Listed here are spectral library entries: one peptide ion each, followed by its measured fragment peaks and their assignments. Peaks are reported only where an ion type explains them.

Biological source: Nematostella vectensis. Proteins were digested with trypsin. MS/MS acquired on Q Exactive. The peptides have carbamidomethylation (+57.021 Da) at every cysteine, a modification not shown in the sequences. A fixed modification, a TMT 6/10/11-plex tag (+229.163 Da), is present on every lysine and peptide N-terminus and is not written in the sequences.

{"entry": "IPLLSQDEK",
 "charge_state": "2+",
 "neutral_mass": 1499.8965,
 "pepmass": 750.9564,
 "mz_array": [101.0711, 102.0551, 183.1488, 211.1436, 230.1696, 315.2584, 324.2272, 343.2532, 376.2747, 440.3065, 487.3062, 505.3167, 553.3904, 579.8302, 620.3441, 666.4751, 748.4030, 835.4329, 948.5174, 996.5894, 1061.6016, 1140.6481, 1158.6543],
 "intensity_array": [3, 3, 9, 11, 100, 45, 3, 58, 18, 3, 3, 23, 6, 6, 7, 4, 4, 18, 9, 4, 3, 3, 63],
 "ion": ["imm Q", "imm E", "int PL-CO", "int PL", "tag ion", "a1+", "int PLL", "b1+", "y1+", "b2+", "y2-H2O+", "y2+", "b3+", "y8++", "y3+", "b4+", "y4+", "y5+", "y6+", "b7+", "y7+", "y8-H2O+", "y8+"]}
Chance of being right: 99%

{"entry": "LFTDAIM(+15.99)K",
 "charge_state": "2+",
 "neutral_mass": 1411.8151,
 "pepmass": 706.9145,
 "mz_array": [230.1689, 315.2575, 343.2522, 376.2735, 459.3106, 462.3255, 490.3202, 572.3936, 591.3671, 643.4301, 758.4559, 777.4294, 859.5034, 862.5188, 890.5137, 1006.5709],
 "intensity_array": [100, 28, 47, 24, 30, 8, 21, 10, 9, 37, 10, 26, 18, 26, 24, 28],
 "ion": ["tag ion", "a1+", "b1+", "y1+", "y2-CH4SO+", "a2+", "b2+", "y3-CH4SO+", "b3+", "y4-CH4SO+", "y5-CH4SO+", "b5+", "y6-CH4SO+", "a6+", "b6+", "y7-CH4SO+"]}
Chance of being right: 99%

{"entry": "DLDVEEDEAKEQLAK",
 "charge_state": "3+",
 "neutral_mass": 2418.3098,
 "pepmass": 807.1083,
 "mz_array": [230.1689, 345.1953, 376.2737, 447.3109, 458.2786, 560.3943, 573.3049, 672.3729, 688.4589, 801.1033, 801.9088, 817.4937, 1045.4840, 1174.5283, 1174.7499, 1245.7869, 1374.8287, 1489.8500, 1618.8922, 1703.8615, 1731.8591, 1747.9391, 1847.0101, 1859.9135, 1972.9921, 2044.0386, 2075.1145],
 "intensity_array": [100, 47, 36, 33, 15, 20, 80, 18, 10, 10, 11, 22, 35, 15, 21, 24, 48, 12, 12, 11, 20, 14, 29, 34, 13, 11, 16],
 "ion": ["tag ion", "b1+", "y1+", "y2+", "b2+", "y3+", "b3+", "b4+", "y4+", "prec-H2O+++", "b10++", "y5+", "b7+", "b8+", "y6+", "y7+", "y8+", "y9+", "y10+", "a11+", "b11+", "y11+", "y12+", "b12+", "b13+", "b14+", "y14+"]}
Chance of being right: 99%

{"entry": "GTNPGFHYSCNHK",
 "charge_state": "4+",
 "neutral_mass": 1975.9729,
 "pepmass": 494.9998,
 "mz_array": [110.0713, 120.0807, 136.0755, 155.0809, 273.1339, 285.1338, 301.1284, 342.1551, 360.2432, 376.2745, 388.2379, 394.2072, 429.2094, 474.2863, 502.2810, 513.3334, 627.3749, 656.3546, 775.4289, 803.4238, 874.4391, 912.4877, 940.4799, 1019.4840, 1037.5002, 1157.5322, 1174.5593, 1475.7021],
 "intensity_array": [100, 65, 5, 5, 10, 9, 10, 5, 4, 44, 9, 4, 6, 6, 52, 25, 8, 22, 11, 13, 20, 6, 8, 5, 25, 5, 21, 7],
 "ion": ["imm H", "imm F", "imm Y", "int PG", "int HY-CO", "int FH", "int HY", "int GFH", "a2+", "y1+", "b2+", "y4++", "y5-NH3++", "a3+", "b3+", "y2+", "y3+", "b5+", "a6+", "b6+", "y5+", "a7+", "b7+", "y6-H2O+", "y6+", "y7-NH3+", "y7+", "y10+"]}
Chance of being right: 99%